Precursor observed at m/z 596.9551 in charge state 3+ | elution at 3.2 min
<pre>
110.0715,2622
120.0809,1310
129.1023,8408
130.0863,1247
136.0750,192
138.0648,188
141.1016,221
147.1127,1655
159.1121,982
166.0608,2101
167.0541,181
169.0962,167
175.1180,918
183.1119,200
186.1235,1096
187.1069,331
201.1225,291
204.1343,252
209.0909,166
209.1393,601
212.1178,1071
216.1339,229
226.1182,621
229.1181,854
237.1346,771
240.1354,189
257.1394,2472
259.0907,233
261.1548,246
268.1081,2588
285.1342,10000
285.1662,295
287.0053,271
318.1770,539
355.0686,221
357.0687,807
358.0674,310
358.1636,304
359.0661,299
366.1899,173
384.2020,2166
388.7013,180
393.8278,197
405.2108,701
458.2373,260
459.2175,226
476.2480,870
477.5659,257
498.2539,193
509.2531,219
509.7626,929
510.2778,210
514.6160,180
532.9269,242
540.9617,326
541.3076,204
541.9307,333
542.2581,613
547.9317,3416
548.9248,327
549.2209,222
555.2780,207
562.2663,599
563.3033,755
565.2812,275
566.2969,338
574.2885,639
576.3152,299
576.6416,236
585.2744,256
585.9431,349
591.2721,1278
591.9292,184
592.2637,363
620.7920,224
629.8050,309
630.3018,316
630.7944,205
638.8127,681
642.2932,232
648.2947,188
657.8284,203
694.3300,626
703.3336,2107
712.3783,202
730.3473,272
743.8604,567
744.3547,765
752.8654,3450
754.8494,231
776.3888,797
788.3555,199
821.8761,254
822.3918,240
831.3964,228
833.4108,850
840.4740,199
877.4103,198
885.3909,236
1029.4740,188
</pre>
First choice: FHVEEEGKGK[Carbamidomethyl]DASGNK (55%); FHVEEEGK[Carbamidomethyl]GKDASGNK (10%); FHVEEEGKGKD[Carbamidomethyl]ASGNK (10%)
Peak labels for the leading candidate: 147.11 [y1+] | 261.15 [y2+] | 318.18 [y3+] | 405.21 [y4+] | 476.25 [y5+] | 591.27 [y6+] | 776.39 [y7+] | 388.70 [y7++] | 833.41 [y8+] | 509.76 [y10++] | 574.29 [y11++] | 638.81 [y12++] | 703.33 [y13++] | 752.87 [y14++] | 547.93 [y15+++] | 285.13 [b2+] | 384.20 [b3+] | 642.29 [b5+] | 821.88 [b15++] | 129.10 [y1-H2O+] | 130.09 [y1-NH3+] | 458.24 [y5-H2O+] | 459.22 [y5-NH3+] | 565.28 [y11-H2O++] | 629.81 [y12-H2O++] | 630.30 [y12-NH3++] | 694.33 [y13-H2O++] | 743.86 [y14-H2O++] | 744.35 [y14-NH3++] | 366.19 [b3-H2O+] | 257.14 [a2+] | 186.12 [int GK] | 201.12 [int VE-CO] | 209.14 [int HV-CO] | 229.12 [int VE] | 237.13 [int HV] | 259.09 [int EE] | 358.16 [int VEE] | 110.07 [imm. H] | 120.08 [imm. F]

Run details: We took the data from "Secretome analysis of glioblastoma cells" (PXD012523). Derived from Homo sapiens. The study asks which proteins glioblastoma cells secrete under hypoxia in a PERK-dependent way. Conditioned serum-free media from LN308 cells were collected after 72 h under hypoxia or normoxia, with or without the PERK inhibitor GSK2606414, and analysed by label-free shotgun proteomics. Conditions of this sample: strain: LN308 glioblastoma cell line; material: conditioned medium (secretome); medium: serum-free DMEM; extract: ethanol-precipitated proteins, tryptic digest. Proteins were subjected to digestion with trypsin. Instrument: Q Exactive (fragmentation by HCD).